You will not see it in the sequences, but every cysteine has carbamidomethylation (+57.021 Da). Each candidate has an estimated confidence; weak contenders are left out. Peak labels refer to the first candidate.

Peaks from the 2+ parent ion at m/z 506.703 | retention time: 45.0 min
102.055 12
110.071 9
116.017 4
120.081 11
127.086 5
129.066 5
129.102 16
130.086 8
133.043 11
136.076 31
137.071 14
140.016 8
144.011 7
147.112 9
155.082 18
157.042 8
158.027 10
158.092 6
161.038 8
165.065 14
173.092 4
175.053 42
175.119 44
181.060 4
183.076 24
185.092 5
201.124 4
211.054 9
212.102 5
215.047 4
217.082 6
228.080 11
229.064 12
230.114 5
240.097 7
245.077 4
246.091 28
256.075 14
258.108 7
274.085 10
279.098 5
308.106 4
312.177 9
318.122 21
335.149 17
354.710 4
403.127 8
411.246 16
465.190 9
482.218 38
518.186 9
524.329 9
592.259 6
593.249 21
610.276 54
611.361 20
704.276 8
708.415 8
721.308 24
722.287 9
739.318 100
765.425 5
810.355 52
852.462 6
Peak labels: 175.119 = y1 | 335.149 = y2 | 482.218 = y3 | 610.276 = y4 | 739.318 = y5 | 810.355 = y6 | 274.085 = b2 | 403.127 = b3 | 158.092 = y1-NH3 | 318.122 = y2-NH3 | 465.190 = y3-NH3 | 593.249 = y4-NH3 | 721.308 = y5-H2O | 722.287 = y5-NH3 | 256.075 = b2-H2O | 175.053 = a1 | 246.091 = a2 | 230.114 = internal-EQ-CO | 240.097 = internal-EQ-H2O | 258.108 = internal-EQ | 308.106 = internal-FC | 102.055 = imm. E | 120.081 = imm. F | 133.043 = imm. C(cam)
Hits:
1. [+42.0106]-CAEQFCR: 0.99
Chemical formula: C40H61N13O14S2 | Calculated monoisotopic mass: 1011.3902 Da | Matched intensity: 60% | Bond coverage: 6 of 6 | Protein: Alpha-S1-casein (CSN1S1, P47710) | Position in protein: 99-105 | Observed mass: 1011.391 Da

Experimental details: This one is from Homo sapiens. The protease here was trypsin. Tandem mass spectra were obtained by HCD.